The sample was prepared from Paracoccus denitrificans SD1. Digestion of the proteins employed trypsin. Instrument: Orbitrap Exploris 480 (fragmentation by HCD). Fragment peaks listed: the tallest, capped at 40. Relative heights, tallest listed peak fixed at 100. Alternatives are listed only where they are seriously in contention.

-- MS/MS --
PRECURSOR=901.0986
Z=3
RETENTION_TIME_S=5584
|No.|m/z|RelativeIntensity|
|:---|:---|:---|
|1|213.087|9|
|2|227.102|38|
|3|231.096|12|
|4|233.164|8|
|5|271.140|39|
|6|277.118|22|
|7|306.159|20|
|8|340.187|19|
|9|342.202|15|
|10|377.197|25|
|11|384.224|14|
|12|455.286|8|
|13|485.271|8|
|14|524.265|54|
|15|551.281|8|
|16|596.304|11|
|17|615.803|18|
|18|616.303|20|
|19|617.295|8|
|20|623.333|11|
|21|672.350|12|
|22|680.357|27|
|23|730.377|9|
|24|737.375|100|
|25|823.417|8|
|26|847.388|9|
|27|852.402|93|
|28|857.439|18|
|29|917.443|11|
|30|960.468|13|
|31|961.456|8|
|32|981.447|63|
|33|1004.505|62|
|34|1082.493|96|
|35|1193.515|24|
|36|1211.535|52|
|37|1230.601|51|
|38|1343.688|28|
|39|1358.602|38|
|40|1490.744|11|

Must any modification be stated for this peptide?
No, nothing to report.

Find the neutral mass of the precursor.
First m/z − 1.00728, then × 3: 2700.274 Da.

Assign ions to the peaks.
306.159 -> y2+, 377.197 -> y3+, 524.265 -> y4+, 623.333 -> y5+, 680.357 -> y6+, 737.375 -> y7+, 852.402 -> y8+, 981.447 -> y9+, 1082.493 -> y10+, 1211.535 -> y11+, 1358.602 -> y12+, 271.140 -> b3+, 384.224 -> b4+, 485.271 -> b5+, 857.439 -> b8+, 1004.505 -> b9+, 551.281 -> b10++, 1230.601 -> b11+, 615.803 -> b11++, 1343.688 -> b12+, 672.350 -> b12++, 1490.744 -> b13+, 1193.515 -> y11-H2O+, 596.304 -> b6-H2O+, 213.087 -> internal TE-H2O, 227.102 -> internal PE, 231.096 -> internal TE, 277.118 -> internal FE, 340.187 -> internal PEL, 616.303 -> b11++ isotope

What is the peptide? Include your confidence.
1. AAQLTEKDFPELFETEDGGVFAMR, 0.99